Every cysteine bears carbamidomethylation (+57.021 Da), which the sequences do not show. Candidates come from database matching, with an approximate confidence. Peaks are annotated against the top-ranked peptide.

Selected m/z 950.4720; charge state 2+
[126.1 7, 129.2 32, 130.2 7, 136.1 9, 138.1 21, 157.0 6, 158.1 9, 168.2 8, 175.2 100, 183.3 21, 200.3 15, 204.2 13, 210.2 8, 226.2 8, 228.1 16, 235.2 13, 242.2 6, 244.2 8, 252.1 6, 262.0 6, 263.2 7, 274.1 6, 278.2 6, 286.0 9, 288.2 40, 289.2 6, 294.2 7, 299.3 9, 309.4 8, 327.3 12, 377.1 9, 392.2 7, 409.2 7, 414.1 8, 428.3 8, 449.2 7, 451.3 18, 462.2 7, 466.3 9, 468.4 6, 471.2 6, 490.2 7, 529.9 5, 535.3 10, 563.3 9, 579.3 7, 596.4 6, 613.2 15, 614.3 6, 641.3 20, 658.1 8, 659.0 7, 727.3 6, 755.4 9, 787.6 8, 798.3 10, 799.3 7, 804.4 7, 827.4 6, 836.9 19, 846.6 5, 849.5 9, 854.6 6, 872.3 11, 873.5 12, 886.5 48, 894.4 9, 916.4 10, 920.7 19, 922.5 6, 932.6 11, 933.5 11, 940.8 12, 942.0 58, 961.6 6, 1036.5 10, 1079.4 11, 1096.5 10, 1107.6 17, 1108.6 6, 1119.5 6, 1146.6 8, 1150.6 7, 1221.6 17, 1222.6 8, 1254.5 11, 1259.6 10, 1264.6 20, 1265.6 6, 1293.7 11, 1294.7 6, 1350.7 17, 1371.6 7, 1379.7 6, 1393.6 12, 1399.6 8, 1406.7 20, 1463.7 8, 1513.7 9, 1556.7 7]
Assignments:
mz,ion
175.2,y1+
409.2,y3+
466.3,y4+
579.3,y5+
1259.6,y11+
787.6,y13++
836.9,y14++
886.5,y15++
228.1,b2+
327.3,b3+
490.2,b4+
641.3,b5+
755.4,b6+
157.0,y1-H2O+
158.1,y1-NH3+
294.2,y2-H2O+
392.2,y3-NH3+
449.2,y4-NH3+
1393.6,y12-NH3+
1556.7,y13-NH3+
210.2,b2-H2O+
309.4,b3-H2O+
200.3,a2+
299.3,a3+
462.2,a4+
727.3,a6+
798.3,a7+
961.6,a8+
1146.6,a10+
1293.7,a11+
1463.7,a13+
136.1,Imm-Y
Best match: KVVYENAYGQFIGPHR plus a sodium ion in place of a proton (+21.982 Da), site not determined (0.90)
Protein match: Thioredoxin reductase 1, cytoplasmic (TXNRD1, Q16881)
Position in protein: 274-289
Measured neutral mass: 1898.929 Da

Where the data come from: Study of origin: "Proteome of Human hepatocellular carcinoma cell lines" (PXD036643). Species of origin: Homo sapiens. Experimental condition: run type: fraction series; strain: HCCLM3; material: cultured cells; health: hepatocellular carcinoma; medium: DMEM with 10% fetal bovine serum; extract: whole-cell lysate tryptic peptides, high-pH reversed-phase fractionated; fraction: 5. The digestion used trypsin. The spectra come from Q Exactive HF, and fragmentation was by HCD. Expect fragment mass errors of up to 0.5 m/z.